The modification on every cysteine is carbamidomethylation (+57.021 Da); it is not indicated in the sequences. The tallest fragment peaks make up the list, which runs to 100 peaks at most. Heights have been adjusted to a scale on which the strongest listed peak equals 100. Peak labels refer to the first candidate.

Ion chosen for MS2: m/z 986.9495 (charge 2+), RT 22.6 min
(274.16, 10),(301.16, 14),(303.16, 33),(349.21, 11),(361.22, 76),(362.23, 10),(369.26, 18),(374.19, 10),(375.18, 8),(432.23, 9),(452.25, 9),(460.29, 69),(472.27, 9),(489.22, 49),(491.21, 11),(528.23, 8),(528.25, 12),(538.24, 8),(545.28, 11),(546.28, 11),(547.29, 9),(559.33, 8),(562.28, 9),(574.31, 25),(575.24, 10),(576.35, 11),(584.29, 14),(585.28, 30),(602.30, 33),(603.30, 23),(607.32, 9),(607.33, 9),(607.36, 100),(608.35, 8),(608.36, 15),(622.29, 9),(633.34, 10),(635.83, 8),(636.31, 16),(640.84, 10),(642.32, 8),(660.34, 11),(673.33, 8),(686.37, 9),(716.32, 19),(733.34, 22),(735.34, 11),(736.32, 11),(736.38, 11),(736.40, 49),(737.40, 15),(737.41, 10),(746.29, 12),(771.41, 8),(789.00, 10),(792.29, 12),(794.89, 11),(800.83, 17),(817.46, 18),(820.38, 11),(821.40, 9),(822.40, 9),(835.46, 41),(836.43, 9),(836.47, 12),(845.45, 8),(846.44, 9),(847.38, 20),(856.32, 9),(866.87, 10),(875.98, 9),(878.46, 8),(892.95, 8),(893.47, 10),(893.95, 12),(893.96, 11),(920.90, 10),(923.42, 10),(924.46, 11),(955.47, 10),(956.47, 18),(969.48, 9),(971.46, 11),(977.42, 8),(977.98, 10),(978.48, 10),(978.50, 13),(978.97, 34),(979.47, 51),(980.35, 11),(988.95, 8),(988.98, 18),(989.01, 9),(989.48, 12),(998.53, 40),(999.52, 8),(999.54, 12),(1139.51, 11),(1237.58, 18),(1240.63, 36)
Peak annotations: {"607.36": "y5", "361.22": "y3", "460.29": "y4", "736.40": "y6", "489.22": "b5", "835.46": "y7", "998.53": "y8", "1240.63": "y10", "303.16": "b3", "602.30": "b6", "585.28": "b6-NH3", "574.31": "a6", "733.34": "b7", "847.38": "b8", "716.32": "b7-NH3", "817.46": "y7-H2O", "1237.58": "b11", "737.40": "y6 13C", "584.29": "b6-H2O", "374.19": "b4", "362.23": "y3 13C", "977.98": "parent-H2O(2+)", "836.43": "y7 13C", "686.37": "y11(2+)", "472.27": "b5-NH3", "608.35": "y5 13C", "999.52": "y8 13C", "892.95": "y15(2+)"}
Match: GMNADLMNQYVEFVADR
Certainty: almost certain
Alternative assignments: none
Molecular formula: C84H129N23O28S2
Monoisotopic mass: 1971.8819 Da
Backbone bonds with an ion: 13 of 16
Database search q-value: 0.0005
Precursor neutral mass: 1971.884 Da

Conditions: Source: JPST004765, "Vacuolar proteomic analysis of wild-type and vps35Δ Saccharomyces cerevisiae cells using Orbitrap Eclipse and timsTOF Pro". Taxon: Saccharomyces cerevisiae. For digestion, trypsin was used. Expect fragment mass errors of up to 0.5 m/z.